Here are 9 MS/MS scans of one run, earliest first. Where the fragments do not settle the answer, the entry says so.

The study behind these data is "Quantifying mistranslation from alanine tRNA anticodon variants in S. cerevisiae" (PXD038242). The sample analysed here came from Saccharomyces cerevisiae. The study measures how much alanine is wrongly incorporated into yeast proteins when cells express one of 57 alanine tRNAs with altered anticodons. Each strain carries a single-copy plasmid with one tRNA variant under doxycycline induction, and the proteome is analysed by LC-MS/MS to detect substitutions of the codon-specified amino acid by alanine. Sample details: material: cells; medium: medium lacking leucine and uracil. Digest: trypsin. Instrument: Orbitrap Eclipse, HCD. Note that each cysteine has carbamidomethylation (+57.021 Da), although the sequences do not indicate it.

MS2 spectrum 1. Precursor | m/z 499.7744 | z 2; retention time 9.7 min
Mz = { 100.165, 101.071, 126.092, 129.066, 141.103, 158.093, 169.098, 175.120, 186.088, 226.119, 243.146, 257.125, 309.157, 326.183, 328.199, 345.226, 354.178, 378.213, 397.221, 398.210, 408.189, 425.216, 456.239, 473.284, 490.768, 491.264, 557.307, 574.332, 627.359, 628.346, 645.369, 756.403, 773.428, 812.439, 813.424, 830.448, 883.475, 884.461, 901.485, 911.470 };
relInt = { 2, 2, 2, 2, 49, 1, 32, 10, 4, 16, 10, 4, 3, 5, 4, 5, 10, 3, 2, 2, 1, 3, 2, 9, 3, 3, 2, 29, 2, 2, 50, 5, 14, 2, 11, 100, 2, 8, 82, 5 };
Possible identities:
1. PAGQATQK[Acetyl]R (prob. 0.99)
Formula: C41H71N15O14
Explained intensity: 95%
Order not shown by the fragments: none
What each peak is: 101.071 Q immonium, 126.092 K(ac)-NH3 immonium, 129.066 internal-AG, 141.103 a2, 158.093 y1-NH3, 169.098 b2, 175.120 y1, 186.088 internal-GQ, 226.119 b3, 257.125 internal-AGQ, 326.183 a4, 328.199 y2-NH3, 345.226 y2, 354.178 b4, 378.213 y6-H2O++, 397.221 a5, 408.189 b5-NH3, 425.216 b5, 473.284 y3, 490.768 prec-H2O++, 491.264 prec-NH3++, 557.307 y4-NH3, 574.332 y4, 627.359 y5-H2O, 628.346 y5-NH3, 645.369 y5, 756.403 y6-NH3, 773.428 y6, 812.439 y7-H2O, 813.424 y7-NH3, 830.448 y7, 883.475 y8-H2O, 884.461 y8-NH3, 901.485 y8

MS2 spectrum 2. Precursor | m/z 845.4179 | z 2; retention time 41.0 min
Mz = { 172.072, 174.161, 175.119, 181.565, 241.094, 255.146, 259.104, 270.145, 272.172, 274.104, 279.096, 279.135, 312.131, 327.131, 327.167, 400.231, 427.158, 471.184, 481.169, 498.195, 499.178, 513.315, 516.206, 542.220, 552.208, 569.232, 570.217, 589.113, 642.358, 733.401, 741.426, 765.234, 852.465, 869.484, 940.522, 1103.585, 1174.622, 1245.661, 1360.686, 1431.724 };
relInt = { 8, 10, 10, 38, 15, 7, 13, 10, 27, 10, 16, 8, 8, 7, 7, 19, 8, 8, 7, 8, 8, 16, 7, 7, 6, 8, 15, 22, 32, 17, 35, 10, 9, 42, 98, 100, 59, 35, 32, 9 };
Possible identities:
1. GNSADAAYAQVEIQPR (prob. 0.99)
Formula: C71H112N22O26
Explained intensity: 79%
Protein's organism: Saccharomyces cerevisiae
Specificity: one end was not made by the enzyme
Order not shown by the fragments: G1-N2
What each peak is: 172.072 b2, 175.119 y1, 241.094 b3-H2O, 255.146 y2-NH3, 259.104 b3, 272.172 y2, 274.104 internal-SAD, 312.131 b4-H2O, 400.231 y3, 427.158 b5-H2O, 498.195 b6-H2O, 499.178 b6-NH3, 513.315 y4, 516.206 b6, 569.232 b7-H2O, 570.217 b7-NH3, 642.358 y5, 741.426 y6, 852.465 y7-NH3, 869.484 y7, 940.522 y8, 1103.585 y9, 1174.622 y10, 1245.661 y11, 1360.686 y12, 1431.724 y13

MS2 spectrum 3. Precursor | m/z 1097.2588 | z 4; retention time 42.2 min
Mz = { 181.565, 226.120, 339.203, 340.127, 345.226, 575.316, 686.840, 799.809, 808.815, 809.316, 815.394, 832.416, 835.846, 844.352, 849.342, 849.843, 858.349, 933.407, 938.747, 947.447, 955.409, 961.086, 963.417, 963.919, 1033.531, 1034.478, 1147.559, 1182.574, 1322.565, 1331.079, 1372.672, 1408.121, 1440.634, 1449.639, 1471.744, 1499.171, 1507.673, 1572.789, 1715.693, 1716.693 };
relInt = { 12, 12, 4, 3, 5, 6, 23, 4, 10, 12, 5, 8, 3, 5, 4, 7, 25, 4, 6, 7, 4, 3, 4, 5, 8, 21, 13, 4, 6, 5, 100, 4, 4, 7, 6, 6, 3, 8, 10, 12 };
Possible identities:
1. HSDSYSENETNHTNVPISSTGGTNNK[Acetyl]TVPQISDQETEK[Acetyl]R (prob. 0.40)
What each peak is: 226.120 internal-PQ, 339.203 internal-PQI, 340.127 b3, 345.226 y2, 575.316 y4, 686.840 y11++, 799.809 b14-H2O++, 808.815 b14++, 809.316 b14++ M+1, 815.394 y6-NH3, 832.416 y6, 849.342 b15-H2O++, 849.843 b15-NH3++, 858.349 b15++, 938.747 b26+++, 947.447 y7, 963.417 b17++, 963.919 b17++ M+1, 1034.478 y8, 1147.559 y9, 1322.565 b25++, 1372.672 y11, 1449.639 b27-NH3++, 1471.744 y12, 1499.171 b28-NH3++, 1507.673 b28++, 1572.789 y13, 1715.693 b15, 1716.693 b15 M+1

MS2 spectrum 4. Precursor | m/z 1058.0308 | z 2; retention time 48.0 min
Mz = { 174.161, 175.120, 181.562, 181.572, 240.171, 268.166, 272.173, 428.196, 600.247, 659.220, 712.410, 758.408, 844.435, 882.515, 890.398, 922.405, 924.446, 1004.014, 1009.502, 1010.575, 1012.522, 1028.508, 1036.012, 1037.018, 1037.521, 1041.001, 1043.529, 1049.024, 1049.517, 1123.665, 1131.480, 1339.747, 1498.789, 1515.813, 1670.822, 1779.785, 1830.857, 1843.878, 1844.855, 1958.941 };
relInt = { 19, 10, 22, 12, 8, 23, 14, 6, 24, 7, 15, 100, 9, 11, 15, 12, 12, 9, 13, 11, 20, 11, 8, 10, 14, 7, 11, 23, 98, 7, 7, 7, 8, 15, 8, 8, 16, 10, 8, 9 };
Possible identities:
1. PK[Acetyl]CGDCGSALQGISTLRPR (prob. 0.90)
Formula: C86H147N29O29S2
Explained intensity: 67%
Order not shown by the fragments: G4-D5, C6-R17
What each peak is: 175.120 y1, 240.171 a2, 268.166 b2, 272.173 y2, 428.196 b3, 600.247 b5, 712.410 y6-NH3, 758.408 y14++, 844.435 y16++, 882.515 y8-NH3, 924.446 y17++, 1009.502 y18++, 1010.575 y9-NH3, 1049.024 prec-H2O++, 1049.517 prec-NH3++, 1123.665 y10-NH3, 1498.789 y14-NH3, 1515.813 y14, 1670.822 y16-NH3, 1830.857 y17-NH3, 1843.878 b17

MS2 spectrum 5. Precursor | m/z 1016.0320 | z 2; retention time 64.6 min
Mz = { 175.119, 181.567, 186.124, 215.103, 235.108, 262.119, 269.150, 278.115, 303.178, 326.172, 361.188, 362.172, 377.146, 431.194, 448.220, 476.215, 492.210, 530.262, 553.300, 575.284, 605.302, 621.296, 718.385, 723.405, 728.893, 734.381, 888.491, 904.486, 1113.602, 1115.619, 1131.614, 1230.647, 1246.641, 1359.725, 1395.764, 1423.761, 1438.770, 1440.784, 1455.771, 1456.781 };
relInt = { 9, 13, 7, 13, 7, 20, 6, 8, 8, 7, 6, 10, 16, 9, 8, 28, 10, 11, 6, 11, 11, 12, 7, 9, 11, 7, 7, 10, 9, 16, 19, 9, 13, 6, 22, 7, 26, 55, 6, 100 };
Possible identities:
1. VDFNVPLDGKK[Succinyl]ITSNQR (prob. 0.60)
2. VDFNVPLDGK[Succinyl]KITSNQR (prob. 0.30)
The fragments leave the site open.
Protein's organism: Saccharomyces cerevisiae
What each peak is (top candidate): 175.119 y1, 186.124 internal-GK, 215.103 b2, 262.119 internal-FN, 303.178 y2, 326.172 internal-PLD, 361.188 internal-FNV, 362.172 b3, 377.146 internal-DFN, 448.220 a4, 476.215 b4, 575.284 b5, 605.302 y5, 718.385 y6, 728.893 y12++, 1113.602 y9-H2O, 1131.614 y9, 1246.641 y10, 1359.725 y11, 1438.770 y12-H2O, 1456.781 y12

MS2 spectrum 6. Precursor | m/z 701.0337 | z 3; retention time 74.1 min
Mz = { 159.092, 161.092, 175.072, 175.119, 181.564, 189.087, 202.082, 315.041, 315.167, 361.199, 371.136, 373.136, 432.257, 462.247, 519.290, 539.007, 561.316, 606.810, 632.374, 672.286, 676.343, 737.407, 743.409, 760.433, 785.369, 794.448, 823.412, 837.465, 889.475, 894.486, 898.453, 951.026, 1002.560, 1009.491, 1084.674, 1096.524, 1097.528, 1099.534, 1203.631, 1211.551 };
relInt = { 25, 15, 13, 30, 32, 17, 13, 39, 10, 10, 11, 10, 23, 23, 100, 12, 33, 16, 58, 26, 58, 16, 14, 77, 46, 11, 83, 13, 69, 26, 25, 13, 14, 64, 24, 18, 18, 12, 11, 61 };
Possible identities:
1. K[Acetyl]DQEELLSNLEQISSK[Acetyl]R (prob. 0.70)
What each peak is: 175.072 internal-SS, 175.119 y1, 202.082 internal-SN, 315.167 internal-LSN, 373.136 internal-DQE, 432.257 y3, 519.290 y4, 606.810 b10++, 632.374 y5, 672.286 b5, 743.409 y6-NH3, 760.433 y6, 785.369 b6, 889.475 y7, 898.453 b7, 1002.560 y8, 1099.534 b9, 1203.631 y10

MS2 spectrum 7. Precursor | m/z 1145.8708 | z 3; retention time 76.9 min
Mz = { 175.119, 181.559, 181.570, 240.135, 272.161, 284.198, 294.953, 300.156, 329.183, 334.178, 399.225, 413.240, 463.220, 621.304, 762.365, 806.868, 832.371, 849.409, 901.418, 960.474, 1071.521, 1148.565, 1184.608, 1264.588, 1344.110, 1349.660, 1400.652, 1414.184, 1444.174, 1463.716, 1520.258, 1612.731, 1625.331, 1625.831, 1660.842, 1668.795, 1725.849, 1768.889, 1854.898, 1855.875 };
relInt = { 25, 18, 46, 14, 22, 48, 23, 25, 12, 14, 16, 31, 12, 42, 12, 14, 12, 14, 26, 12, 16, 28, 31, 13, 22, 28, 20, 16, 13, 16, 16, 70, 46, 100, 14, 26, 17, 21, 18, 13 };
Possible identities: no confident match

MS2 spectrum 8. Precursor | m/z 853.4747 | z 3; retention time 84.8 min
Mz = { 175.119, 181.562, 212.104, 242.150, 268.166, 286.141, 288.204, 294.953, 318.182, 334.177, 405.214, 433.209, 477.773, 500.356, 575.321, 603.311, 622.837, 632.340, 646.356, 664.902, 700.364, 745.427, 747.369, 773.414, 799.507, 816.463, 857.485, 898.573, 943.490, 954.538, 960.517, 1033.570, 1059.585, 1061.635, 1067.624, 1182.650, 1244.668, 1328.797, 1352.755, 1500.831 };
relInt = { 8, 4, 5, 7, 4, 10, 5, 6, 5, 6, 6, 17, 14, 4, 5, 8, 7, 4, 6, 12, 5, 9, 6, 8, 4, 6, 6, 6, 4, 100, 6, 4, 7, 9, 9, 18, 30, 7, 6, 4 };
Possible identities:
1. LQYK[Acetyl]AVASGVFK[Acetyl]DIPNNELVIR (prob. 0.90)
Formula: C117H188N30O34
Explained intensity: 68%
Protein's organism: Saccharomyces cerevisiae
Order not shown by the fragments: L1-Q2, S8-G9, N16-E18, L19-V20
What each peak is: 175.119 y1, 212.104 internal-PN, 242.150 b2, 286.141 internal-K[Acetyl]D, 288.204 y2, 318.182 internal-FK[Acetyl], 334.177 internal-YK[Acetyl], 405.214 b3, 433.209 internal-FK[Acetyl]D, 477.773 y8++, 500.356 y4, 575.321 b4, 646.356 b5, 745.427 b6, 816.463 b7, 857.485 y7, 943.490 b9-NH3, 954.538 y8, 960.517 b9, 1059.585 b10, 1067.624 y9, 1182.650 y10, 1352.755 y11

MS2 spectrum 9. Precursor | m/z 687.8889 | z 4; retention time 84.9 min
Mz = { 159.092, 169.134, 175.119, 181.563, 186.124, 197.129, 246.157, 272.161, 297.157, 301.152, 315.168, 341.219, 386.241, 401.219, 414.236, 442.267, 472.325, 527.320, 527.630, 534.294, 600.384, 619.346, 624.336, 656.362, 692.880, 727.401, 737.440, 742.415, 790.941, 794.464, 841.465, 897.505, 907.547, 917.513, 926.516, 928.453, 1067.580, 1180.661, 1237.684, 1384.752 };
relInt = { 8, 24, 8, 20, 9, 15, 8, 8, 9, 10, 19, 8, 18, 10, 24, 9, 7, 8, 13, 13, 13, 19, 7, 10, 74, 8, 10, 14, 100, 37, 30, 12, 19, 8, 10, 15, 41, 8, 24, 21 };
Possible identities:
1. LSNVLEAK[Acetyl]K[Acetyl]TPVFGICLGHQLIAR (prob. 0.90)
Formula: C124H206N34O34S
Explained intensity: 88%
Protein's organism: Saccharomyces cerevisiae
Order not shown by the fragments: L1-N3, K9-T10
What each peak is: 169.134 internal-PV-CO, 175.119 y1, 197.129 internal-PV, 246.157 y2, 272.161 internal-K[Acetyl]T, 297.157 b3-H2O, 301.152 internal-SNV, 315.168 b3, 341.219 internal-K[Acetyl]K[Acetyl], 386.241 a4, 401.219 internal-PVFG, 414.236 b4, 442.267 internal-K[Acetyl]K[Acetyl]T, 472.325 y4, 527.320 b5, 527.630 y14+++, 534.294 y9++, 600.384 y5, 619.346 y11++, 656.362 b6, 692.880 y12++, 727.401 b7, 737.440 y6, 742.415 y13++, 790.941 y14++, 794.464 y7, 897.505 b8, 907.547 y8, 917.513 y16-H2O++, 926.516 y16++, 1067.580 y9, 1180.661 y10, 1237.684 y11, 1384.752 y12